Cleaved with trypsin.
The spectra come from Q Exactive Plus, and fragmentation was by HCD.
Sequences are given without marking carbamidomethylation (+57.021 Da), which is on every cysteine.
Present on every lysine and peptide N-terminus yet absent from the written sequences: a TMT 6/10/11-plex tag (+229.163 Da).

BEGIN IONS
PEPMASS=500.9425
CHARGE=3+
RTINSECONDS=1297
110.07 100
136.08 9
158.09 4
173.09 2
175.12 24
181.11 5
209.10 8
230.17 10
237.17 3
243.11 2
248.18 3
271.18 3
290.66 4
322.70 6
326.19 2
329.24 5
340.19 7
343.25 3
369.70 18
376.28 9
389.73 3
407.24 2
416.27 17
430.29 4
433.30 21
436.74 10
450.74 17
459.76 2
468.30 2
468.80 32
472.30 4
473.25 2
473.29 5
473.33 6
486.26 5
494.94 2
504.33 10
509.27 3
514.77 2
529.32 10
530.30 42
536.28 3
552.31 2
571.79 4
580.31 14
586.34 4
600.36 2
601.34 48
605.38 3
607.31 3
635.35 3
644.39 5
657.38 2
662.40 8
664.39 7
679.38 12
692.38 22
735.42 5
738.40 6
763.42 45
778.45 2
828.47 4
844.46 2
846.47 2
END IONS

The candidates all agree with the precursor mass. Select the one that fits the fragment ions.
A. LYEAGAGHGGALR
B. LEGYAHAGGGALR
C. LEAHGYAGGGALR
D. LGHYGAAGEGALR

Which one? B, LEGYAHAGGGALR. b and y ions matched to peaks: 10 for A, 16 for B, 11 for C and 5 for D.

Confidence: 99%
Assigned peaks: y1 +R (175.12) | y5 (473.29) | y6 +G (530.30) | y7 +A (601.34) | y8 +H (738.40) | y8^2 (369.70) | b1 +L (343.25) | b2 +E (472.30) | b3 +G (529.32) | b4 +Y (692.38) | b5 +A (763.42) | b6^2 +H (450.74) | b7^2 +A (486.26) | b8^2 +G (514.77) | b10^2 +GG (571.79) | b11^2 +A (607.31) | y1-17 (158.09) | y2-17 (271.18) | a4 (664.39) | a5 (735.42) | precursor-18^3 (494.94) | int(AH-28) (181.11) | int(AH) (209.10) | int(AGGG) (243.11) | immonium H (110.07) | immonium Y (136.08) | whole tag (230.17)